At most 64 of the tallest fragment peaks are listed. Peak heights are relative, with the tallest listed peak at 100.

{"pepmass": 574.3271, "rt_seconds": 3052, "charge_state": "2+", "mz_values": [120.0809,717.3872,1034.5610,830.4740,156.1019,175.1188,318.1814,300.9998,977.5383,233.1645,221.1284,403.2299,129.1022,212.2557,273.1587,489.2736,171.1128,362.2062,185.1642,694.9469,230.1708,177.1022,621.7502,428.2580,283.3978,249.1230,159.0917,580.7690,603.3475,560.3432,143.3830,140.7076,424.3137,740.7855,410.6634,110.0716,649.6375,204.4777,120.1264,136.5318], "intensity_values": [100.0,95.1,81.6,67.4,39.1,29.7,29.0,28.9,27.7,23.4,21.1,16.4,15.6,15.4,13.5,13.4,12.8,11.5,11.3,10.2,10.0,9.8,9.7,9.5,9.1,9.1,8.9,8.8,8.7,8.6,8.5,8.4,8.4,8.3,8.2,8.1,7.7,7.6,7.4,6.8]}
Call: IGFARLDK(lac)R - 60%
Peaks accounted for: imm F (120.08); b2 (171.11); y1 (175.12); b5++ (273.16); b3 (318.18); y7++ (489.27); y4 (603.35); y6 (830.47); y7 (977.54); y8 (1034.56)

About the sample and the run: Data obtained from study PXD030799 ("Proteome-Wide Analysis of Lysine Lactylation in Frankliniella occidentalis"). The sample comes from Frankliniella sp. BIOUG14947-G11. Recorded for this sample: material: whole insect; extract: anti-lactyllysine immunoaffinity enrichment. Enzyme: trypsin. Instrument used: Q Exactive HF. Fragmentation used: HCD.